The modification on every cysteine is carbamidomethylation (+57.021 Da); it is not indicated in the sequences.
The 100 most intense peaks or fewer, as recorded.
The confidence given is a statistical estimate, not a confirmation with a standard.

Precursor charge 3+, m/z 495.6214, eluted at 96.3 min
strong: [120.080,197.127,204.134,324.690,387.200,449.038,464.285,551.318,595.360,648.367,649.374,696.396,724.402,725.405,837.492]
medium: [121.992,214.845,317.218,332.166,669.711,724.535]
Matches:
1. (pyro)-ELLTRELPSFLGK, 0.70
Observed mass: 1483.842 Da
Fragment assignments: 724.402 (b6), 648.367 (y6), 725.405 (b6 13C), 595.360 (b5), 551.318 (y5), 324.690 (y6 2+), 197.127 (a2), 120.080 (imm. F), 649.374 (y6 13C), 837.492 (b7), 387.200 (internal-TRE), 464.285 (y4), 204.134 (y2), 317.218 (y3)

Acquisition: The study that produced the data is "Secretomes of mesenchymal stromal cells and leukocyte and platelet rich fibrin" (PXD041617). The sample was taken from Homo sapiens. Experimental condition: material: L-PRF conditioned medium; extract: conditioned medium, 3 kDa ultrafiltration. The digesting enzyme was trypsin. The instrument in this experiment was LTQ Orbitrap Elite; ions were fragmented by HCD.